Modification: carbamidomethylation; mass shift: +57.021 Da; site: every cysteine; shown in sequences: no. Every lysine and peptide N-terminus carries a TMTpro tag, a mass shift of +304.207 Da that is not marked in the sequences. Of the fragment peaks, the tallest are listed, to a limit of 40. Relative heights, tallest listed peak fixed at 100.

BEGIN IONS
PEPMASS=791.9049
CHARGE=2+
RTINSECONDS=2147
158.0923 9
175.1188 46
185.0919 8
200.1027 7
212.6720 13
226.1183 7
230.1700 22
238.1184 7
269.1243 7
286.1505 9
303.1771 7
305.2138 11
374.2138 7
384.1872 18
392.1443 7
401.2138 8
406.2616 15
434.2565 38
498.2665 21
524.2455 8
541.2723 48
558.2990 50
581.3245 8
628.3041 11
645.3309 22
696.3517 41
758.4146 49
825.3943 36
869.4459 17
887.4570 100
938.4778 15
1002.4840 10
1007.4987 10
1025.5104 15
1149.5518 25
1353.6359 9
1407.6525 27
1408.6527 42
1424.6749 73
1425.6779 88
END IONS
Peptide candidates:
1. EFDELSPSAQR (prob. 0.99)
Modified residues: only the fixed ones
Calculated monoisotopic mass: 1581.7959 Da
Explained intensity: 66%
Bond coverage: 9 of 10
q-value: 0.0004
Measured neutral mass: 1581.795 Da
Order not shown by the fragments: P7-S8
Ions assigned:
- 887.4570: y8
- 558.2990: y5
- 758.4146: y7
- 541.2723: y5-NH3
- 175.1188: y1
- 696.3517: b3
- 434.2565: b1
- 825.3943: b4
- 1149.5518: y10
- 645.3309: y6
- 384.1872: internal-PSAQ
- 869.4459: y8-H2O
- 406.2616: a1
- 938.4778: b5
- 1025.5104: b6
- 628.3041: y6-NH3
- 305.2138: intact tag
- 1002.4840: y9
- 1007.4987: b6-H2O
- 286.1505: y2-NH3
- 158.0923: y1-NH3
- 185.0919: internal-SP
- 581.3245: b2
- 392.1443: internal-FDE
- 374.2138: y3
- 303.1771: y2
- 200.1027: internal-AQ

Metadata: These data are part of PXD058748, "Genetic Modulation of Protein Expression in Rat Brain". The sample material stems from Rattus norvegicus. Recorded for this sample: material: whole brain. Proteolysis: trypsin. The measurements used Orbitrap Fusion as the mass spectrometer and HCD for fragmentation.